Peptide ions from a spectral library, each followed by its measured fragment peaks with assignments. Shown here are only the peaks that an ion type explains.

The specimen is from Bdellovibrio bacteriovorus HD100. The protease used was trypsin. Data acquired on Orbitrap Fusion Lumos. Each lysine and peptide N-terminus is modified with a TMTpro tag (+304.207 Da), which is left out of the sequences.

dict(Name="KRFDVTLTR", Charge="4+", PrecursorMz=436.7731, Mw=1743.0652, mz_array=np.array([175.119, 259.140, 276.166, 305.214, 385.908, 389.250, 438.799, 452.613, 490.298, 569.847, 589.366, 678.413, 704.388, 851.460, 990.530]), intensity_array=np.array([61, 16, 15, 24, 76, 21, 32, 19, 47, 42, 100, 10, 26, 17, 9]), label=["y1", "y2-NH3", "y2", "tag ion", "b4+++", "y3", "b2-NH3++", "b6+++", "y4", "b4-NH3++", "y5", "b6++", "y6", "y7", "y8-NH3"])
Estimated confidence: firm